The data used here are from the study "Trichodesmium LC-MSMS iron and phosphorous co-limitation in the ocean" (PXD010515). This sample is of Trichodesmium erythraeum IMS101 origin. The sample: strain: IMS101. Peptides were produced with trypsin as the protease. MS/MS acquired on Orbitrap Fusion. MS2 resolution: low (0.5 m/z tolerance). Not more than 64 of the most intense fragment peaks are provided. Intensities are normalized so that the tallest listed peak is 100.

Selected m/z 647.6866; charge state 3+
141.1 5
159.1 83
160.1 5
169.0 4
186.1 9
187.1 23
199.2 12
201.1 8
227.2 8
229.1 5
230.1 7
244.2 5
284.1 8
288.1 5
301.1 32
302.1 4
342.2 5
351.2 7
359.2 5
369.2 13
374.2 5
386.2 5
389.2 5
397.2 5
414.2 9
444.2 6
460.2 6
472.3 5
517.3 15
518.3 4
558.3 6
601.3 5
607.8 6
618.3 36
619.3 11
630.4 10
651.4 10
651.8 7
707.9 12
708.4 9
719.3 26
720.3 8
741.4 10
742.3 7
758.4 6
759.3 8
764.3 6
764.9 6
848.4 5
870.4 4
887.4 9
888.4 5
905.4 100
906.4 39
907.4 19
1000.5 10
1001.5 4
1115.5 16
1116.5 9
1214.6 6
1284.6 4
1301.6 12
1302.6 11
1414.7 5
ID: ANDIILSVDNQQLGANKK, 0.99
Modifications: none
Calculated monoisotopic mass: 1940.0327 Da
Precursor mass error: +2.7 ppm
Share of listed intensity explained: 36%
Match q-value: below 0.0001
Source protein: Zinc metalloprotease (Tery_3268, Q10ZE4)
Residues: 148-165
Taxon: Trichodesmium erythraeum
Matched peaks: 169.0 b2-17 | 186.1 b2 | 284.1 b3-17 | 301.1 b3 | 386.2 a4 | 389.2 y3 | 397.2 b4-17 | 414.2 b4 | 460.2 y4 | 517.3 y5 | 518.3 y5 iso1 | 558.3 y10^2 | 607.8 y11^2 | 618.3 y17-18^3 or y17-17^3 | 630.4 y6 | 651.4 y12^2 | 707.9 y13^2 | 741.4 b14^2 or y7-17 | 758.4 y7 | 764.3 y14^2 | 1000.5 y9 | 1001.5 y9 iso1 | 1115.5 y10 | 1116.5 y10 iso1 | 1214.6 y11 | 1301.6 y12 | 1302.6 y12 iso1 | 1414.7 y13